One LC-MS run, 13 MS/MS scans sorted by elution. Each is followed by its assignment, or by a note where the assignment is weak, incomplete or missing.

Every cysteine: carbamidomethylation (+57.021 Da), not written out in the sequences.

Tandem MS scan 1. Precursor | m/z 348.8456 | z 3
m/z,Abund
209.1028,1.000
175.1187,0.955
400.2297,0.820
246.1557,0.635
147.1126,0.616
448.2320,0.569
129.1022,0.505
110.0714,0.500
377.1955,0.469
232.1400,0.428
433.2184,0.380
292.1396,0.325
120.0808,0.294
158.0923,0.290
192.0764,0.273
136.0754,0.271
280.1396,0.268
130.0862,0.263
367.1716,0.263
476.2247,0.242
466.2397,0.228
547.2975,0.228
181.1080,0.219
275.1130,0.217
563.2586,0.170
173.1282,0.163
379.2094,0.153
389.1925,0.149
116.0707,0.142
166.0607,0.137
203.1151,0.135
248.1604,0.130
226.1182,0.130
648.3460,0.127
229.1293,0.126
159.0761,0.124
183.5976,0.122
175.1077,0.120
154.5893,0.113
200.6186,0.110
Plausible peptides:
1. AHASIDAMAR with an M+2 precursor [90%]
Mods: none; Monoisotopic mass: 1041.5026 Da; Bond coverage: 8 of 9; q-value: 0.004
Fragment assignments:
m/z 110.0714: imm H
m/z 158.0923: y1-NH3
m/z 159.0761: internal AS
m/z 175.1187: y1
m/z 181.1080: a2
m/z 209.1028: b2
m/z 229.1293: y2-NH3
m/z 246.1557: y2
m/z 280.1396: b3
m/z 367.1716: b4
m/z 377.1955: y3
m/z 448.2320: y4
m/z 563.2586: y5

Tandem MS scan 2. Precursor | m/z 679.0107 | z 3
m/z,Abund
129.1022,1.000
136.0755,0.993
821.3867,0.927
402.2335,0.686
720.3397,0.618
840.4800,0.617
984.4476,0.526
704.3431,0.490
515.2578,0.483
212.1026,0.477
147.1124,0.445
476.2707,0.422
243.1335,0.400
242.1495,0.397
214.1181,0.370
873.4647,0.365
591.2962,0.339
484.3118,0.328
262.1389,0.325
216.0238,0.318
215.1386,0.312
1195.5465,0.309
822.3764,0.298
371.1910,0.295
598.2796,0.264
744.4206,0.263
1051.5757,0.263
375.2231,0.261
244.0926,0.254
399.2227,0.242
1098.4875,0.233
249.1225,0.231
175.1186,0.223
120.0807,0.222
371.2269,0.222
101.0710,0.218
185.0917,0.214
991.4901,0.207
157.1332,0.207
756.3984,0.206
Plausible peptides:
1. VNANIGN[+0.9840]SAVTSSIAEEVEK with an M+2 precursor [25%]
2. VNAN[+0.9840]IGNSAVTSSIAEEVEK with an M+2 precursor [25%]
3. VNANIGNSATTSSIAEEVEK with an M+1 precursor [15%]
4. VNANIGNSAVTSSIAEEVEK with an M+3 precursor [10%]
Fragment assignments, assuming the first:
m/z 129.1022: y1-H2O
m/z 147.1124: y1
m/z 214.1181: b2
m/z 375.2231: y3
m/z 704.3431: y6
m/z 991.4901: y9

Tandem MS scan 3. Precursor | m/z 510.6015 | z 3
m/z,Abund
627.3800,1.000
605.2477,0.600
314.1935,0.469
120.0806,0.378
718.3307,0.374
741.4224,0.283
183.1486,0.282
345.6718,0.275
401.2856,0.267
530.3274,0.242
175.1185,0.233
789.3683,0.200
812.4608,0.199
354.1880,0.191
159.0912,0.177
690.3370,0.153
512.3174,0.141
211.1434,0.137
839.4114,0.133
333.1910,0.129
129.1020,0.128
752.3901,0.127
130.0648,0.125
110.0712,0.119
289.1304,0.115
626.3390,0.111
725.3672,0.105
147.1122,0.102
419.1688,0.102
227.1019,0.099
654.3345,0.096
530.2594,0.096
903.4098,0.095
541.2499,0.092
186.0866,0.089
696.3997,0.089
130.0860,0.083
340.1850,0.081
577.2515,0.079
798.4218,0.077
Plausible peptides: no confident match

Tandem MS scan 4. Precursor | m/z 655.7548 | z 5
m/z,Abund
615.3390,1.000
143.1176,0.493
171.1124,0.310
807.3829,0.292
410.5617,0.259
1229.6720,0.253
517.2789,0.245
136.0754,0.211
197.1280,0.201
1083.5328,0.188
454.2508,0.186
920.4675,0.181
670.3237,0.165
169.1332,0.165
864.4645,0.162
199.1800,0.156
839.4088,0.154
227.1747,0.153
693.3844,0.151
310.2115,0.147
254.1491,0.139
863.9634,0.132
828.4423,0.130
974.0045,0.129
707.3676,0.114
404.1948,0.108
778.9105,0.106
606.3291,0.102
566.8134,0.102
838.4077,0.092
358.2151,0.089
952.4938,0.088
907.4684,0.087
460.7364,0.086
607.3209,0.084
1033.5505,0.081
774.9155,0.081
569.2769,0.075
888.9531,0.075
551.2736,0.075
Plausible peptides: no peptide assigned

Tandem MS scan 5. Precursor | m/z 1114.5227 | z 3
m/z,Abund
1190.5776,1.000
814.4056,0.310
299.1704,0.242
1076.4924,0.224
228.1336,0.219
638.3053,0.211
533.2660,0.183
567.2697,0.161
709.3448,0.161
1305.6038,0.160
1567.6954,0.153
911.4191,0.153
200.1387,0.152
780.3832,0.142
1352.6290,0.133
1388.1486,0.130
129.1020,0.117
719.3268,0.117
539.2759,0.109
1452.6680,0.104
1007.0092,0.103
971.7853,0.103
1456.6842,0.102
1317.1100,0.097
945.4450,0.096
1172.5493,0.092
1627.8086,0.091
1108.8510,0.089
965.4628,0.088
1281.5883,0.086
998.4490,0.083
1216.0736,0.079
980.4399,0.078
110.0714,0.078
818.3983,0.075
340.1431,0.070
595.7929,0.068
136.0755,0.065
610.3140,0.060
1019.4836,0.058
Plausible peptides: no confident match

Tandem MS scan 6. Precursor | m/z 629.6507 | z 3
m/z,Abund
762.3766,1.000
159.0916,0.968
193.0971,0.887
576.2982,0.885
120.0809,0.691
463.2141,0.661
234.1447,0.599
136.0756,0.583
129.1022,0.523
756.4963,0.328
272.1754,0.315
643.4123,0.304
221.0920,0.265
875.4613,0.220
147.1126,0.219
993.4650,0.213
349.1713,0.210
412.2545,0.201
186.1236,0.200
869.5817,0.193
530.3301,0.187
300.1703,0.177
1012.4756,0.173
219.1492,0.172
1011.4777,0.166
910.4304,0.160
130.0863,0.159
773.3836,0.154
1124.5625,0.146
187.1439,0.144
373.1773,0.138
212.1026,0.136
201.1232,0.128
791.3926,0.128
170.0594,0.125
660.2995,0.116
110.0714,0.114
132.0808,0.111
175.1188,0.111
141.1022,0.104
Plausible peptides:
1. GYLGKDDFNLWINDSK with an M+2 precursor [85%]
Mods: none; Monoisotopic mass: 1883.9054 Da; Bond coverage: 8 of 15; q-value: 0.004
Fragment assignments:
m/z 120.0809: imm F
m/z 129.1022: y1-H2O
m/z 130.0863: y1-NH3
m/z 136.0756: imm Y
m/z 147.1126: y1
m/z 159.0916: imm W
m/z 186.1236: internal GK
m/z 193.0971: a2
m/z 221.0920: b2
m/z 234.1447: y2
m/z 272.1754: internal LW-CO
m/z 300.1703: internal LW
m/z 349.1713: y3
m/z 373.1773: y6-NH3++
m/z 463.2141: y4
m/z 576.2982: y5
m/z 762.3766: y6
m/z 875.4613: y7

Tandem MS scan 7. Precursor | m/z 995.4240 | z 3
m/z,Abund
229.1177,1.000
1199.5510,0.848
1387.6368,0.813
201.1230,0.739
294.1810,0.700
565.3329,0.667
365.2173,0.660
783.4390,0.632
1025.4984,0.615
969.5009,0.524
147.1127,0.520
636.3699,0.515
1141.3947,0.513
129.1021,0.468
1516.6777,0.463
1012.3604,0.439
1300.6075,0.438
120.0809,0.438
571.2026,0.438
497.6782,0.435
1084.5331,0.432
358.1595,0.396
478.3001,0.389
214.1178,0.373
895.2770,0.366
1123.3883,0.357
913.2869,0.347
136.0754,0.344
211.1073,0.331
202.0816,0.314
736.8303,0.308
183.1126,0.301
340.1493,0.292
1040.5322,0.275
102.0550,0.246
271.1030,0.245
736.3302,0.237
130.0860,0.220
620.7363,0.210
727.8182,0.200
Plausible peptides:
1. GTMMDDEEQEVTVESTDDGEFASLAFK with an M+3 precursor [95%]
2. GTMMDDEEQ[+0.9840]EVTVESTDDGEFASLAFK with an M+2 precursor [5%]
A deamidated peptide is hard to tell from a heavier isotope of the unmodified one.
Mods: none; Monoisotopic mass: 2980.2478 Da; Bond coverage: 13 of 26; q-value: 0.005
Fragment assignments, assuming the first:
m/z 102.0550: imm E
m/z 120.0809: imm F
m/z 129.1021: y1-H2O
m/z 130.0860: y1-NH3
m/z 147.1127: y1
m/z 183.1126: y3++
m/z 201.1230: internal VT
m/z 211.1073: internal EV-H2O
m/z 229.1177: internal EV
m/z 294.1810: y2
m/z 365.2173: y3
m/z 478.3001: y4
m/z 565.3329: y5
m/z 636.3699: y6
m/z 783.4390: y7
m/z 969.5009: y9
m/z 1084.5331: y10
m/z 1199.5510: y11
m/z 1300.6075: y12
m/z 1387.6368: y13
m/z 1516.6777: y14

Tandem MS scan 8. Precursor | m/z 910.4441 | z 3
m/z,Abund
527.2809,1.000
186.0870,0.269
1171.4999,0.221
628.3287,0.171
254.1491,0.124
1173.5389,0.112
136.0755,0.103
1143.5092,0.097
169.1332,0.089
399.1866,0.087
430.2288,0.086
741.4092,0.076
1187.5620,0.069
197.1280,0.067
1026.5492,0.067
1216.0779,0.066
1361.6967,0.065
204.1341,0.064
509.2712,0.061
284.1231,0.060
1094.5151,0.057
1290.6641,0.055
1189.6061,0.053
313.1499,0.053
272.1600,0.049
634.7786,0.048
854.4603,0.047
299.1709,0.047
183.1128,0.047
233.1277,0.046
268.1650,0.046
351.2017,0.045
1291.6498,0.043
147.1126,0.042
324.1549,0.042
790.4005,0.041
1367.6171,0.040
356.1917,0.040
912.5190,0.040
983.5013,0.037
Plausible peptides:
1. LSALGTGDLDMPAMNQQEGTFTTLSK with an M+3 precursor [60%]
Fragment assignments:
m/z 147.1126: y1
m/z 183.1128: b2-H2O
m/z 254.1491: b3-H2O
m/z 272.1600: b3
m/z 854.4603: y8
m/z 983.5013: y9
m/z 1094.5151: y10-NH3

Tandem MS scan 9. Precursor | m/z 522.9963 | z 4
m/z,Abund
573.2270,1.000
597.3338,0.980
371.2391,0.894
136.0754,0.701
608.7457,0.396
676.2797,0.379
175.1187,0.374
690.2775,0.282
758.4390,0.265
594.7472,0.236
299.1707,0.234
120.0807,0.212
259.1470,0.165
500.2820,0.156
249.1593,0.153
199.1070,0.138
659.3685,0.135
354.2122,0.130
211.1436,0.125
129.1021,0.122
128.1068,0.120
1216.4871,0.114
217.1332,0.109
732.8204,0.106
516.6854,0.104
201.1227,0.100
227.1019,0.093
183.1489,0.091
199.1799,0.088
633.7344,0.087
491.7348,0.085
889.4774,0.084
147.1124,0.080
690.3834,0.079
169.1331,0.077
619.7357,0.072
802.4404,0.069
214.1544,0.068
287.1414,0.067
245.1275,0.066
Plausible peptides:
1. IYELMNAVDEYIPEPVR and a calcium ion in place of two protons (+37.947 Da), position not fixed by the fragments [40%]
Fragment assignments:
m/z 136.0754: imm Y
m/z 175.1187: y1
m/z 183.1489: internal IP-CO
m/z 199.1070: internal PE-CO
m/z 211.1436: internal IP
m/z 227.1019: internal PE
m/z 249.1593: a2
m/z 259.1470: b2-H2O
m/z 299.1707: y5++
m/z 354.2122: y3-NH3
m/z 371.2391: y3
m/z 500.2820: y4
m/z 597.3338: y5
m/z 1216.4871: b10

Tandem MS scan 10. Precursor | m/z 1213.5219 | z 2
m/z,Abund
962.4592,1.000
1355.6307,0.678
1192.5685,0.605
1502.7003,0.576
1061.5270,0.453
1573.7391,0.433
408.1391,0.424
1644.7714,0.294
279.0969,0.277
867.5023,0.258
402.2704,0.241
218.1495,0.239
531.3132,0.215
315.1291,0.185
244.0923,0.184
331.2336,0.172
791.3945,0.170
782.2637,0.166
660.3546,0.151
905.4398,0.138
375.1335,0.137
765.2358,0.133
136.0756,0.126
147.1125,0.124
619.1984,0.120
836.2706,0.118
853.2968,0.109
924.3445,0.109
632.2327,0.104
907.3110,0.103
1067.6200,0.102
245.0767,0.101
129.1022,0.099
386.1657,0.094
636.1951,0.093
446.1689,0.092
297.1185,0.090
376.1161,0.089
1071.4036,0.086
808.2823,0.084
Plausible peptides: no reliable match

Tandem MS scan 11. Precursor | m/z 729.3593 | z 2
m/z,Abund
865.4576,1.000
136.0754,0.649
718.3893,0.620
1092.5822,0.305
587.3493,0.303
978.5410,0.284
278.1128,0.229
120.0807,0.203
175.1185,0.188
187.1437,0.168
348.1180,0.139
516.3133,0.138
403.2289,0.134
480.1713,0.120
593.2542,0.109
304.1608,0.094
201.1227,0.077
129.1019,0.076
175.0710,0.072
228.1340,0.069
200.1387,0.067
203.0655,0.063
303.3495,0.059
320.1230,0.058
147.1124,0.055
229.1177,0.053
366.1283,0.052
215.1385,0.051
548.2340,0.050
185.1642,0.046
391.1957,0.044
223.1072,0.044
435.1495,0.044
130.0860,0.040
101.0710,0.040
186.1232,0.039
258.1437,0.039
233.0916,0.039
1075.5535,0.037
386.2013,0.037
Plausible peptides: none found

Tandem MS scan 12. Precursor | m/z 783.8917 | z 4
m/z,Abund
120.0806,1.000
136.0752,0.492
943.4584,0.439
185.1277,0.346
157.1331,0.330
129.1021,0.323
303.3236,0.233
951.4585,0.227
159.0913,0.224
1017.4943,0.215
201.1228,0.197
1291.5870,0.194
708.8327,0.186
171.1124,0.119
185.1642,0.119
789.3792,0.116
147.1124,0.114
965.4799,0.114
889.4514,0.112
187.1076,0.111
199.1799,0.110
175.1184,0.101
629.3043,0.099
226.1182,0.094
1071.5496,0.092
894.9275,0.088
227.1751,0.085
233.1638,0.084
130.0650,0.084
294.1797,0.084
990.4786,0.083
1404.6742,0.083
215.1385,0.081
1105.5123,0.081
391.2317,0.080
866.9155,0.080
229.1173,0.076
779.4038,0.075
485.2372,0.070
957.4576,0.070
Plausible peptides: unknown

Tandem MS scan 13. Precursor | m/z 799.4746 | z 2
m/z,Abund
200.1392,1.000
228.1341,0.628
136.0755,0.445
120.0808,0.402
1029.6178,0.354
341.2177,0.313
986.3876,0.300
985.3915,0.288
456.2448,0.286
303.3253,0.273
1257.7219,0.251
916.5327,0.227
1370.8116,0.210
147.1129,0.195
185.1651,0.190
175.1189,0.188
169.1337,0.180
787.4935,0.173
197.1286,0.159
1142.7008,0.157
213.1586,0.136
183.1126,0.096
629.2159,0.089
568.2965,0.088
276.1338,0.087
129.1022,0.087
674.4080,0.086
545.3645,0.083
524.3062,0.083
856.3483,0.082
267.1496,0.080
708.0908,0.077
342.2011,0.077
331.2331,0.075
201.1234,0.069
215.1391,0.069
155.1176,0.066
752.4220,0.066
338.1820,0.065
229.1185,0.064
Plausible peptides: no reliable match

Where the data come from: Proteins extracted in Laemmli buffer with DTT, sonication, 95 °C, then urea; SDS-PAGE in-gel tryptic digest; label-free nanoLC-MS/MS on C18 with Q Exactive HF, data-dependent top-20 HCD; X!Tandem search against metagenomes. The sample: organism: microbial mat metagenome (Epsilon- and Gammaproteobacteria); material: filamentous microbial biofilm; setting: shallow-water marine gas vent, about 3 m depth; extract: total protein, Laemmli buffer and urea, in-gel trypsin digest; method: label-free nanoLC-MS/MS, C18, Q Exactive HF, data-dependent acquisition. Cleaved with trypsin.